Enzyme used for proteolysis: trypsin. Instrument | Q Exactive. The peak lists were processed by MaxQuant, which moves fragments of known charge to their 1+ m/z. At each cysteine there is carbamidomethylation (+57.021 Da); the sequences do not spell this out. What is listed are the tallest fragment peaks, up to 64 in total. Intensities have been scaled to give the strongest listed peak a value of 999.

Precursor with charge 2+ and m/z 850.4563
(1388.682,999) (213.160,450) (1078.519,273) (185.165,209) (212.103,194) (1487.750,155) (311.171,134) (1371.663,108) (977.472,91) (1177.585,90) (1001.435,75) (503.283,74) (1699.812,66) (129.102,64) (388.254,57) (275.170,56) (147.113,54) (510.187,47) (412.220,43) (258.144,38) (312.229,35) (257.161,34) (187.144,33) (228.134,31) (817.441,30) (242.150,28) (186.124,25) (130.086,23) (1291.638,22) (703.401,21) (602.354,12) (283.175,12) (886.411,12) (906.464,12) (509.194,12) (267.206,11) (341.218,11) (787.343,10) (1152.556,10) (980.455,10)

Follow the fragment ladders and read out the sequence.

The precursor ion at m/z 850.4563 carries charge 2+, so its neutral mass is 1698.898 Da.

y ladder, starting at 19.018 for water plus a proton, read from the C-terminus:
y1 147.113: +128.095 = K
y2 275.170: +128.057 = Q
y3 388.254: +113.084 = L/I
y4 503.283: +115.029 = D
y5 602.354: +99.071 = V
y6 703.401: +101.047 = T
y7 817.441: +114.040 = N
y8 977.472: +160.031 = C(+57.02)
y9 1078.519: +101.047 = T
y10 1177.585: +99.066 = V
y11 1291.638: +114.053 = N
y12 1388.682: +97.044 = P
y13 1487.750: +99.068 = V
Remaining mass between the last y ion and MH+: 212.16 = possibly L/I + V (order not shown)

b series, N-terminal residue first, counted from a proton (1.007):
b2 213.160: +212.153 = possibly L/I + V (order not shown)
b3 312.229: +99.069 = V

Combined: [212.153]VPNVTCNTVDLQK. These steps give only the mass of each gap. Mass does not tell L from I, so L stands for either.

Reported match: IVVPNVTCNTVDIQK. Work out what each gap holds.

The gap of 212.153 is IV, calculated 212.152.
Calculated mass 1698.897 Da; observed 1698.898 Da.

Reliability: 0.99
Fragment ions:
* 129.102 = y1-H2O
* 130.086 = y1-NH3
* 147.113 = y1
* 185.165 = a2
* 212.103 = internal-PN
* 213.160 = b2
* 242.150 = internal-IQ
* 257.161 = y2-H2O
* 258.144 = y2-NH3
* 275.170 = y2
* 311.171 = internal-VPN
* 312.229 = b3
* 388.254 = y3
* 412.220 = internal-PNVT
* 503.283 = y4
* 602.354 = y5
* 703.401 = y6
* 817.441 = y7
* 977.472 = y8
* 1078.519 = y9
* 1177.585 = y10
* 1291.638 = y11
* 1371.663 = y12-NH3
* 1388.682 = y12
* 1487.750 = y13